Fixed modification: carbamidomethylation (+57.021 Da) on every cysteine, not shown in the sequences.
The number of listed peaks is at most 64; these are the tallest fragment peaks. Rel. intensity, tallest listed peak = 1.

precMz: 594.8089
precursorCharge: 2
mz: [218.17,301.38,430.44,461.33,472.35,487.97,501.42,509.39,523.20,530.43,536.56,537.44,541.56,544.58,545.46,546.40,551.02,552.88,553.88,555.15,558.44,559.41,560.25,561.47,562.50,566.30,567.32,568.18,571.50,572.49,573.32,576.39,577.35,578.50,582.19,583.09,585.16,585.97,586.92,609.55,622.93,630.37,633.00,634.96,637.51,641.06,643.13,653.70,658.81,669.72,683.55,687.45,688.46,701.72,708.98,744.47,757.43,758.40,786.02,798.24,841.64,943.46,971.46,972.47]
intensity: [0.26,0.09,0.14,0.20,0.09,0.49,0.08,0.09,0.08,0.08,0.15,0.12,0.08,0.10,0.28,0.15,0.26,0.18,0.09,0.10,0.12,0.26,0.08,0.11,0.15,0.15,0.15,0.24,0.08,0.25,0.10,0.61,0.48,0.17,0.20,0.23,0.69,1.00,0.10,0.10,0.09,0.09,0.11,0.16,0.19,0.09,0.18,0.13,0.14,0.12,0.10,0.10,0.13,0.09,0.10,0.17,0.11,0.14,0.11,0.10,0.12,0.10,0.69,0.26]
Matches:
* VDDDGKIIDAK [high, 99%]
PTMs: none
Error: -0.1 ppm
Intensity explained: 32%
Bonds covered: 7 of 10
Measured neutral mass: 1187.603 Da
Residues whose order the peaks leave open: I7-D9, A10-K11
Annotation: precursor-H2O++ 585.97; b_9 971.46; y_9++ 487.97; y_10++ 545.46; y_5 559.41; y_2 218.17; b_9 isotope 972.47; y_7 744.47; y_8++ 430.44; y_6 687.45; b_6 630.37; y_5 isotope 560.25

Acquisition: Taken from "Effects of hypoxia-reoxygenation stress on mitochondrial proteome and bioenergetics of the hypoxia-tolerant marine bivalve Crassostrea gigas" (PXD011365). The biological source of the sample is Magallana gigas. Conditions of this sample: material: gill mitochondria; extract: phosphoprotein-enriched mitochondrial proteins. The proteins were cleaved with trypsin. Expect fragment mass errors of up to 0.5 m/z.